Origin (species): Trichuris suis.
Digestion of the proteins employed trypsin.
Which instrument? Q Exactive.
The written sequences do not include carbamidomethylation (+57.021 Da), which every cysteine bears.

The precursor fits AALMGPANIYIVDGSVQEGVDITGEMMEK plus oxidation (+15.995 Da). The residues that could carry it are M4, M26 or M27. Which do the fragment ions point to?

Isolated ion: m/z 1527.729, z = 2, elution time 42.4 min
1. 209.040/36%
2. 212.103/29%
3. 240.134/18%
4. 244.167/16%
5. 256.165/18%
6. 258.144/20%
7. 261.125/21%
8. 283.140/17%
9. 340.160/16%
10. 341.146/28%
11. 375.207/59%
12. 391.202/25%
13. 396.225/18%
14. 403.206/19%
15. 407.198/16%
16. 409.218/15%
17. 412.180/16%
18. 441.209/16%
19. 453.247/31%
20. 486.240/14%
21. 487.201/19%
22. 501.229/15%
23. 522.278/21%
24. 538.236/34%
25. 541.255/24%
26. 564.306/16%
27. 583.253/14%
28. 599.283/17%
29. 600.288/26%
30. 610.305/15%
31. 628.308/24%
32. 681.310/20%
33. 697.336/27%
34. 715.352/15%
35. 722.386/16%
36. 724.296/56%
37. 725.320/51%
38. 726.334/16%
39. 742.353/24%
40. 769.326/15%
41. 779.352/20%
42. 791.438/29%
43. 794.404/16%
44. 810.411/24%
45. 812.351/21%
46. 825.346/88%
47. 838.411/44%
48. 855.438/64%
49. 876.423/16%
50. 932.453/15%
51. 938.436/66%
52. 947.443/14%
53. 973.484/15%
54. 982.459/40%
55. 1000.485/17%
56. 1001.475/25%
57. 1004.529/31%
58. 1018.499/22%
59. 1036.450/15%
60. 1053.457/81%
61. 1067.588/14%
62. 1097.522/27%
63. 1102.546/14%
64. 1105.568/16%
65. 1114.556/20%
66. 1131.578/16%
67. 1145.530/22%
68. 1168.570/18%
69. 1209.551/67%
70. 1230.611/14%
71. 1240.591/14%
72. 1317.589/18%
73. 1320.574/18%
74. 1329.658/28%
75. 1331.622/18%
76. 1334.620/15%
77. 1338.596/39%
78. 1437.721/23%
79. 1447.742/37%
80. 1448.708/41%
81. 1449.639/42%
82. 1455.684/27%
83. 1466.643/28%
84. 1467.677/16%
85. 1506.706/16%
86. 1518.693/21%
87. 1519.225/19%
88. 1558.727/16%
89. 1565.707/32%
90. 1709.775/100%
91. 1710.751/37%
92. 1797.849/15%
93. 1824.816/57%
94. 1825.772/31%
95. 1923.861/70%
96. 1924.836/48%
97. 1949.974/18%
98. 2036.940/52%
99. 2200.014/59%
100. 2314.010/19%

The ions y7 at 825.346, y9 at 1053.457 and y16 at 1709.775 fit M4 and not M26. A fit to y7 at 825.346, y9 at 1053.457 and y16 at 1709.775 is obtained with M4 and not with M27. Answer: M4 (AALM(ox)GPANIYIVDGSVQEGVDITGEMMEK).

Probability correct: 99%
Peak identities:
256.165: b3
258.144: y2-H2O
261.125: int(LM(ox))
283.140: int(PAN)
340.160: int(GPAN)
375.207: a4
396.225: b5-CH4SO
403.206: b4
407.198: y3
538.236: y4
610.305: b7-H2O
628.308: b7
724.296: y6
725.320: b8-NH3
742.353: b8
791.438: b9-CH4SO
825.346: y7
838.411: b9-NH3
855.438: b9
938.436: y8
1000.485: b10-H2O
1001.475: b10-NH3
1018.499: b10
1036.450: y9-NH3
1053.457: y9
1067.588: b11-CH4SO
1114.556: b11-NH3
1131.578: b11
1209.551: y11
1240.591: y23-H2O++
1320.574: y12-H2O
1338.596: y12
1449.639: y13-NH3
1466.643: y13
1518.693: p-H2O++
1519.225: p-NH3++
1565.707: y14
1709.775: y16
1824.816: y17
1923.861: y18
2036.940: y19
2200.014: y20